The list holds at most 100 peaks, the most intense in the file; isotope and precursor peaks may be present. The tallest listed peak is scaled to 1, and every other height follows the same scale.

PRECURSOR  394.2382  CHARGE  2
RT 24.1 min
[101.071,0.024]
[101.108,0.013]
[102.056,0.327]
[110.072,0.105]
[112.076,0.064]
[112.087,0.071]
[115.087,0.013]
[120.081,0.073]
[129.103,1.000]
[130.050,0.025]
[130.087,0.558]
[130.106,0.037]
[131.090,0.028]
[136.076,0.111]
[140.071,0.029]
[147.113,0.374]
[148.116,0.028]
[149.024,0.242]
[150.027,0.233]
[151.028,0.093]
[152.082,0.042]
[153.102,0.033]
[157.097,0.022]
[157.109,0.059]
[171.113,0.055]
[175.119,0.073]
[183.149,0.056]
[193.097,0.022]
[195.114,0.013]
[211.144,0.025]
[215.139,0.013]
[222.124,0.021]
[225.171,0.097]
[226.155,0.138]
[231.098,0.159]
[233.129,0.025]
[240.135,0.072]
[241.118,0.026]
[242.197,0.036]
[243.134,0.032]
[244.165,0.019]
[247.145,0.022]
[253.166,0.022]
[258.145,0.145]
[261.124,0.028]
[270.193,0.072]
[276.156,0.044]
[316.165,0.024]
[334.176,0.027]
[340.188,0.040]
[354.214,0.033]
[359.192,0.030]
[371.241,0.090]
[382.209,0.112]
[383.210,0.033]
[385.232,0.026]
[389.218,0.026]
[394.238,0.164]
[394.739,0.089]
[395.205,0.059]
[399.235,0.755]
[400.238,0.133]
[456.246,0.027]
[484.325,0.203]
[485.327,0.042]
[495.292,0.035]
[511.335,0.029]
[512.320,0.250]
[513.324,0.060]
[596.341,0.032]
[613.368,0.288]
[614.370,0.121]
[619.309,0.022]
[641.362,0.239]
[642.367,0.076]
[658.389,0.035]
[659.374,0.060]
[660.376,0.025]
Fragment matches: [(147.11, "y(1)"), (276.16, "y(2)"), (659.37, "y(6)"), (226.16, "b(2)"), (512.32, "b(5)"), (641.36, "b(6)"), (129.10, "y(1)-H2O"), (130.09, "y(1)-NH3"), (258.15, "y(2)-H2O"), (495.29, "b(5)-NH3"), (101.11, "a(1)"), (484.33, "a(5)"), (613.37, "a(6)"), (385.23, "prec-H2O++"), (394.24, "prec++"), (359.19, "internal TKE"), (102.06, "imm. E"), (130.11, "y(1)-H2O 13C"), (131.09, "y(1)-NH3 13C"), (148.12, "y(1) 13C"), (394.74, "prec++ 13C"), (485.33, "a(5) 13C"), (513.32, "b(5) 13C"), (614.37, "a(6) 13C"), (642.37, "b(6) 13C"), (660.38, "y(6) 13C")]
Possible identities:
  KPGTKEK	tentative

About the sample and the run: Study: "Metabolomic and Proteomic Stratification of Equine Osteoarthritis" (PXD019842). Organism(s): Equus caballus. Conditions of this sample: material: synovial fluid; extract: ProteoMiner depleted. Protein digestion was performed with trypsin. MS/MS acquired on Q Exactive.